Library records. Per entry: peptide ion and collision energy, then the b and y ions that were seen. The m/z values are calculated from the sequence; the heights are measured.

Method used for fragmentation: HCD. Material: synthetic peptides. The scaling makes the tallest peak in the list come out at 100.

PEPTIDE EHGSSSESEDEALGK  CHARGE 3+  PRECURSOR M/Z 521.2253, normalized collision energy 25
mz=147.11 | ab=19.9 | id=y1
mz=204.13 | ab=51.0 | id=y2
mz=316.67 | ab=10.5 | id=y6 2+
mz=317.22 | ab=18.1 | id=y3
mz=357.64 | ab=17.3 | id=b7 2+
mz=388.26 | ab=22.0 | id=y4
mz=401.15 | ab=18.2 | id=b8 2+
mz=424.70 | ab=37.3 | id=y8 2+
mz=498.19 | ab=11.9 | id=b5
mz=585.23 | ab=24.1 | id=b6
mz=632.33 | ab=100.0 | id=y6
mz=714.27 | ab=49.8 | id=b7
mz=761.37 | ab=50.4 | id=y7
mz=848.40 | ab=78.4 | id=y8

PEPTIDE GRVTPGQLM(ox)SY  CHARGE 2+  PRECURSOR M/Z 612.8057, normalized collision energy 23
mz=182.08 | ab=15.4 | id=y1
mz=214.13 | ab=2.7 | id=b2
mz=269.11 | ab=64.5 | id=y2
mz=313.20 | ab=5.8 | id=b3
mz=348.69 | ab=3.5 | id=b7 2+
mz=405.24 | ab=29.1 | id=b8 2+
mz=414.25 | ab=100.0 | id=b4
mz=416.15 | ab=32.4 | id=y3
mz=478.75 | ab=72.4 | id=b9 2+
mz=522.27 | ab=50.9 | id=b10 2+
mz=529.23 | ab=18.8 | id=y4
mz=568.32 | ab=4.6 | id=b6
mz=657.29 | ab=2.8 | id=y5
mz=696.38 | ab=53.7 | id=b7
mz=714.31 | ab=1.6 | id=y6
mz=809.46 | ab=62.7 | id=b8
mz=811.37 | ab=89.5 | id=y7
mz=912.41 | ab=5.1 | id=y8
mz=956.50 | ab=74.0 | id=b9
mz=1011.48 | ab=1.3 | id=y9
mz=1043.53 | ab=8.4 | id=b10

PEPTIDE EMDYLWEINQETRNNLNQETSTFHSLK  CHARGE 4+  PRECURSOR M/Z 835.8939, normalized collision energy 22
mz=147.11 | ab=3.2 | id=y1
mz=261.09 | ab=8.1 | id=b2
mz=376.12 | ab=7.6 | id=b3
mz=539.18 | ab=10.0 | id=b4
mz=652.26 | ab=11.2 | id=b5
mz=754.37 | ab=18.9 | id=y19 3+
mz=792.06 | ab=17.7 | id=y20 3+
mz=835.08 | ab=69.0 | id=y21 3+
mz=897.10 | ab=100.0 | id=y22 3+
mz=920.48 | ab=8.8 | id=y8
mz=934.80 | ab=39.4 | id=y23 3+
mz=989.15 | ab=9.0 | id=y24 3+
mz=1027.50 | ab=26.0 | id=y25 3+

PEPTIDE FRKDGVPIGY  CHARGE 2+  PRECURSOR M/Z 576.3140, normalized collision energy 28
mz=182.08 | ab=12.7 | id=y1
mz=239.10 | ab=21.5 | id=y2
mz=304.18 | ab=1.7 | id=b2
mz=352.19 | ab=6.8 | id=y3
mz=352.20 | ab=6.8 | id=b6 2+
mz=400.72 | ab=40.1 | id=b7 2+
mz=432.27 | ab=1.0 | id=b3
mz=449.24 | ab=63.3 | id=y4
mz=457.27 | ab=84.8 | id=b8 2+
mz=485.78 | ab=25.1 | id=b9 2+
mz=547.30 | ab=6.2 | id=b4
mz=548.31 | ab=2.2 | id=y5
mz=604.32 | ab=4.6 | id=b5
mz=605.33 | ab=1.4 | id=y6
mz=703.39 | ab=100.0 | id=b6
mz=800.44 | ab=4.3 | id=b7
mz=848.45 | ab=1.5 | id=y8
mz=913.53 | ab=21.1 | id=b8
mz=970.55 | ab=9.9 | id=b9